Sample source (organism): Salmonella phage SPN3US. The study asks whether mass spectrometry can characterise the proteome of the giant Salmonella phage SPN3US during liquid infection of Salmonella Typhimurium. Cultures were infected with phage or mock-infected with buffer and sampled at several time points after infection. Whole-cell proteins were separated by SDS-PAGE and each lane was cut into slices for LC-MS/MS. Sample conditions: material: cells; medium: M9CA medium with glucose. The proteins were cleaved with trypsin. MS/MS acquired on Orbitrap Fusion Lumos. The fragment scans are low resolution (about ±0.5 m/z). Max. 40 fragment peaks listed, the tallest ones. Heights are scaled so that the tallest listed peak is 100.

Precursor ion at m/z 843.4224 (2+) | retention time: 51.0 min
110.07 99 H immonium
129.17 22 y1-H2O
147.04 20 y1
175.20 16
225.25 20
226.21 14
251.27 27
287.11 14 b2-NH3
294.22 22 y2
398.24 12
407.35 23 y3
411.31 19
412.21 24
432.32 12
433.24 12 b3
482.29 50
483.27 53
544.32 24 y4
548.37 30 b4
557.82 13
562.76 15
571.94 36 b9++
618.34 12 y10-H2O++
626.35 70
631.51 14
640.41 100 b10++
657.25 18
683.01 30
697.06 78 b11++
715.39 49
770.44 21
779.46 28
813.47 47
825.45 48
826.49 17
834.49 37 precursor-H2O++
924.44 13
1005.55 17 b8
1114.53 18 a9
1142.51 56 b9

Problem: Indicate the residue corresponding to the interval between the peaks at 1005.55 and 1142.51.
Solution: The peaks are 136.96 apart, matching histidine (H) with residue mass 137.06.

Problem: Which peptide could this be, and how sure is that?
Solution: FREDLNETHHLFK
Chance of being right: 99%

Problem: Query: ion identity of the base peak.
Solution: Ion b10++ is the peak at m/z 640.41: the first 10 residues (FREDLNETHH), charge 2+.

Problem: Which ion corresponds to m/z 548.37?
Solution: It is b4 at m/z 548.37: the first 4 residues (FRED), charge 1+.